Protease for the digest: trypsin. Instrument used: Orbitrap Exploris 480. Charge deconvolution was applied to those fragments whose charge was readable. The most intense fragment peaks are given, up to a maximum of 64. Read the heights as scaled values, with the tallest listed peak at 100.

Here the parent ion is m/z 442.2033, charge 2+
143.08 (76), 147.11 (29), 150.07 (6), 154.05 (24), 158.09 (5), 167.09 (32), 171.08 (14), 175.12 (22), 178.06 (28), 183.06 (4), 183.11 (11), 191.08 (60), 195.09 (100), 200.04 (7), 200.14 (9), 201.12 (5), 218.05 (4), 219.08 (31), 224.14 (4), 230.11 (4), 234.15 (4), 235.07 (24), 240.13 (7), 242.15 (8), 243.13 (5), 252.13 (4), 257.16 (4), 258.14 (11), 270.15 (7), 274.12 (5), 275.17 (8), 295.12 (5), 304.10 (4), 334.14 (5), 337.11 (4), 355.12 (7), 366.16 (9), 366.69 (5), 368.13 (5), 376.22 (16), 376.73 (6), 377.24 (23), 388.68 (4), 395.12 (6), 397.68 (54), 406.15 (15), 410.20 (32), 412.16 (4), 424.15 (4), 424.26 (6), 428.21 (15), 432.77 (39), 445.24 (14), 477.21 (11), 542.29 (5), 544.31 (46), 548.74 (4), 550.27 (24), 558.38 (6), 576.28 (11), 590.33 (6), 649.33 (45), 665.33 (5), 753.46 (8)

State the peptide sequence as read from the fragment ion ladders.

The precursor's neutral mass is 882.392 Da, given m/z 442.2033 and charge 2+.

From the C-terminus, the y series, with water plus one proton (19.018) as its origin:
y1 147.11: +128.09 = K
y2 275.17: +128.06 = Q
y3 376.22: +101.05 = T
y? 550.27: +174.05 = possibly S + S
y? 649.33: +99.06 = V
Remainder from the last y ion to MH+: 234.07 = a gap, perhaps M(+15.99) + S

b ions: N-terminus first, starting mass one proton (1.007):
b2 235.07: +234.06 = a gap, perhaps M(+15.99) + S
b3 334.14: +99.07 = V

Result: (234.06 Da)V(174.05 Da)TQK, incomplete where a mass is shown.

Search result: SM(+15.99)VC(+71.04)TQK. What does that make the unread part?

SM(+15.99) accounts for the 234.06 gap (calc. 234.067).
C(+71.04) accounts for the 174.05 gap (calc. 174.046).
Whole peptide: calculated 882.394 Da, measured 882.392.

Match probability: 0.90
Explained peaks:
| m/z | ion |
|---|---|
| 147.11 | y1 |
| 275.17 | y2 |
| 376.22 | y3 |
| 550.27 | y4 |
| 649.33 | y5 |
| 235.07 | b2 |
| 334.14 | b3 |
| 257.16 | y2-H2O |
| 258.14 | y2-NH3 |
| 171.08 | b2-CH4SO |
| 270.15 | b3-CH4SO |
| 410.20 | precursor-CH4SO²⁺ |